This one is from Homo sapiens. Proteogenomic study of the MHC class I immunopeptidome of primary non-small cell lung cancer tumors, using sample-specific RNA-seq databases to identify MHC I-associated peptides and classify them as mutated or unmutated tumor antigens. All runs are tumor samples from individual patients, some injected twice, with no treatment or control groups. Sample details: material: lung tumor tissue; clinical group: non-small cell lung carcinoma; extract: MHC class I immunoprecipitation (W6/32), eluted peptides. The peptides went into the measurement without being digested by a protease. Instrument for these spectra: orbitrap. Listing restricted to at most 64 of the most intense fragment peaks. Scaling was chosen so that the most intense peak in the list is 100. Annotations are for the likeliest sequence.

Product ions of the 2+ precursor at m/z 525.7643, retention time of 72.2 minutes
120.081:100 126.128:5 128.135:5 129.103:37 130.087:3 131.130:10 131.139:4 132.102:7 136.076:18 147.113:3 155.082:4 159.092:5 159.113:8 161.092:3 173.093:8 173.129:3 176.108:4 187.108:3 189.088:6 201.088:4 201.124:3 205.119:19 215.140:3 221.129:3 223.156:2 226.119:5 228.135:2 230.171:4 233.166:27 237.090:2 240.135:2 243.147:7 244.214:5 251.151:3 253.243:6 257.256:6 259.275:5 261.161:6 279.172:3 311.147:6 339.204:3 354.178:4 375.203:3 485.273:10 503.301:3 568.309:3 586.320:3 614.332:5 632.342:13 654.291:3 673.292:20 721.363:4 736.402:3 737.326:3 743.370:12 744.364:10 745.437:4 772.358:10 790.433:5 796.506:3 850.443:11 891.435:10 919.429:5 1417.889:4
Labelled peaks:
mz,ion
120.081,imm. F
132.102,y1
173.093,a2
201.088,b2
261.161,y2-H2O
279.172,y2
632.342,y5-NH3
673.292,b6
736.402,y6
744.364,a7
772.358,b7
850.443,y7
891.435,a8
919.429,b8
Top candidate: AENSRDVFI - 99%
Modifications: none | Formula: C45H71N13O16 | Calculated monoisotopic mass: 1049.5142 Da | Mass error: -0.1 ppm | Explained intensity: 41% | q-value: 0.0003 | Organism: Homo sapiens | Observed mass: 1049.514 Da